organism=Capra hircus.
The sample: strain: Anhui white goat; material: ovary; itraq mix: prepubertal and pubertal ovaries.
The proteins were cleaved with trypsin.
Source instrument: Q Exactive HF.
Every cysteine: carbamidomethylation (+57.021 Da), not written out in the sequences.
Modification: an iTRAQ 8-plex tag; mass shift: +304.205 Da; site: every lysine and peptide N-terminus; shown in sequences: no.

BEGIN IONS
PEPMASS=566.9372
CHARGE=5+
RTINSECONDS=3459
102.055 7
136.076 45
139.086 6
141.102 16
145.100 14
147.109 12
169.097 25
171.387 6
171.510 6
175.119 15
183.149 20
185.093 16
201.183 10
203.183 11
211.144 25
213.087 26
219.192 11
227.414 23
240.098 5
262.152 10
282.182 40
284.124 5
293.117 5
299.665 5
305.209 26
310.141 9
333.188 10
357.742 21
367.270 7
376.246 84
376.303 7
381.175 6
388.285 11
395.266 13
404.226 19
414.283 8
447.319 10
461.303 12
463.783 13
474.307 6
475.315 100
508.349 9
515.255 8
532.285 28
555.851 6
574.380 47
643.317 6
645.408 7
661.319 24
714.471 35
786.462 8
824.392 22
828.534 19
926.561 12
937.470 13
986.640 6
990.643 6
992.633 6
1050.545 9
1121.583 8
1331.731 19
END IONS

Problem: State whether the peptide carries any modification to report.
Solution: Modifications to report: none.

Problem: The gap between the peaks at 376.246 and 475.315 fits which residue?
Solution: The two peaks differ by 99.069; this matches valine (V), residue mass 99.068.

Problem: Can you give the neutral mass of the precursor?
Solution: A neutral mass of 2829.650 Da follows from (m/z − 1.00728) × 5.

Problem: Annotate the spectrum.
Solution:
475.32  b2
376.25  b1
574.38  b3
136.08  immonium Y
282.18  int PAL
532.29  y5
305.21  whole tag
213.09  int PD
169.10  int PA
211.14  int PL
661.32  y6
824.39  y7
183.15  int PL-CO
1331.73  y12
404.23  y4
141.10  int PA-CO
185.09  int PD-CO
175.12  y1
395.27  int PLAL
937.47  y8
926.56  int PDPALK
447.32  a2
333.19  y3
262.15  y2
310.14  int PDP
508.35  int PLALL
1050.55  y9
515.26  y5-NH3
1121.58  y10
786.46  b5
102.06  immonium E
643.32  y6-H2O
381.18  int PDPA
284.12  int DPA

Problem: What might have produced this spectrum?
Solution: AVVPDPALKPLALLYEQAASR
ID confidence: secure

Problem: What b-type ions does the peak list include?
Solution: b1, b2, b3 and b5.

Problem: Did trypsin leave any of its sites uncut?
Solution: None present.